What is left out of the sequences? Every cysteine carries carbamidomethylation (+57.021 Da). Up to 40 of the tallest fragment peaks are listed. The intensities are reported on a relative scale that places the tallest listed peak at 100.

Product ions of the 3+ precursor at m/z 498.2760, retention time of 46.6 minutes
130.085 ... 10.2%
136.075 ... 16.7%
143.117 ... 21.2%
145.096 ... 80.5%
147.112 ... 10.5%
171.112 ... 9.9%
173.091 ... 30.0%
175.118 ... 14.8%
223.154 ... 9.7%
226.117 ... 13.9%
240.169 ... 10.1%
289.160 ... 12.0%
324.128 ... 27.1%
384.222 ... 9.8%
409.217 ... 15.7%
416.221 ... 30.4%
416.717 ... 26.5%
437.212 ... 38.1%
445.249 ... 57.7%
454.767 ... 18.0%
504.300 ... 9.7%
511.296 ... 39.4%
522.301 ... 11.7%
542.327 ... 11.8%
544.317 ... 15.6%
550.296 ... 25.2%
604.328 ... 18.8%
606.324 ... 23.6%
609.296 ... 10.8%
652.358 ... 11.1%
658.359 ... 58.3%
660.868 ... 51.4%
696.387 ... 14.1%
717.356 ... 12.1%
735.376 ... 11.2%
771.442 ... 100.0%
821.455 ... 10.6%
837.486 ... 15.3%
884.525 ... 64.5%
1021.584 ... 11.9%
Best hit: TALGEHLLNVGVNR
Confidence: secure
Modified residues: none; Theoretical neutral mass: 1491.8158 Da; Precursor mass error: -6.4 ppm; Matched intensity: 70%; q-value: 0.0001; From protein: Bromodomain adjacent to zinc finger domain protein 2B (Baz2b, A2AUY4); Location: 1077-1090; Observed mass: 1491.806 Da; Residues the ladder does not order: G4-E5, G11-V12
Labelled peaks:
130.085 ... 10.2% n/a
136.075 ... 16.7% n/a
143.117 ... 21.2% LG-CO internal
145.096 ... 80.5% a2
147.112 ... 10.5% n/a
171.112 ... 9.9% LG internal
173.091 ... 30.0% b2
175.118 ... 14.8% y1
223.154 ... 9.7% n/a
226.117 ... 13.9% n/a
240.169 ... 10.1% n/a
289.160 ... 12.0% y2
324.128 ... 27.1% GEH internal
384.222 ... 9.8% LNVG internal
409.217 ... 15.7% n/a
416.221 ... 30.4% n/a
416.717 ... 26.5% n/a
437.212 ... 38.1% LGEH internal
445.249 ... 57.7% y4
454.767 ... 18.0% n/a
504.300 ... 9.7% n/a
511.296 ... 39.4% y9++
522.301 ... 11.7% n/a
542.327 ... 11.8% n/a
544.317 ... 15.6% y5
550.296 ... 25.2% n/a
604.328 ... 18.8% y11++
606.324 ... 23.6% n/a
609.296 ... 10.8% b6
652.358 ... 11.1% y12-NH3++
658.359 ... 58.3% y6
660.868 ... 51.4% y12++
696.387 ... 14.1% y13++
717.356 ... 12.1% n/a
735.376 ... 11.2% n/a
771.442 ... 100.0% y7
821.455 ... 10.6% n/a
837.486 ... 15.3% n/a
884.525 ... 64.5% y8
1021.584 ... 11.9% y9

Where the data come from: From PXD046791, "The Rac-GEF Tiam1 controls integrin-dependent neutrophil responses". Sampled organism(s): Mus musculus. The study asks how the Rac-GEF Tiam1 controls neutrophil adhesion, migration and effector responses. Proteins binding nucleotide-free GST-Rac1-G15A were pulled down from fMLP-stimulated wild type and Tiam1 knockout mouse neutrophils and identified by mass spectrometry. Experimental condition: material: neutrophils; treatment: fMLP; bait GST-Rac1-G15A; extract: GST-Rac1-G15A pull-down, high-pH reversed-phase fractions. Enzymatic digestion was performed using trypsin. Acquisition details: instrument Orbitrap Fusion Lumos, fragmentation HCD.